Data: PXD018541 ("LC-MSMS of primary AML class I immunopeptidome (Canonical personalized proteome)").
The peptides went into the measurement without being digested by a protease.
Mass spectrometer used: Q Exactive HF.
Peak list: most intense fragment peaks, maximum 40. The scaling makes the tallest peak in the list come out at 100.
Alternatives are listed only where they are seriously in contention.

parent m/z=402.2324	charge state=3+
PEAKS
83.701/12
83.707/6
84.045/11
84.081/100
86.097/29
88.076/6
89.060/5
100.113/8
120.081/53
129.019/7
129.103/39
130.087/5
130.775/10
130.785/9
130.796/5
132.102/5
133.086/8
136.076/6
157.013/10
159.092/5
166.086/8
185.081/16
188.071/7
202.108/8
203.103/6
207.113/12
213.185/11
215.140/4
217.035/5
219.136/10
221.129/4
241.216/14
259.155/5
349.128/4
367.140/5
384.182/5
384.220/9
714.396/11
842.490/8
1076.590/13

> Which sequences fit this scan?
1) KSFKKRYTF (confidence 99%)

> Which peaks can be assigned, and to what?
m/z 84.081: Imm-K-NH3
m/z 120.081: Imm-F
m/z 136.076: Imm-Y
m/z 166.086: y1
m/z 714.396: y5
m/z 842.490: y6
m/z 1076.590: y8

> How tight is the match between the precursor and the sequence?
The calculated m/z equals 402.2328; accordingly, the error equals -0.9 ppm.

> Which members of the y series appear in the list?
y1, y5, y6 and y8.

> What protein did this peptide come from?
Zinc finger protein 335 (ZNF335, Q9H4Z2), residues 597 to 605.

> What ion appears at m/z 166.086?
The ion observed at m/z 166.086 is y1. It represents the last residue (F), charge 1+.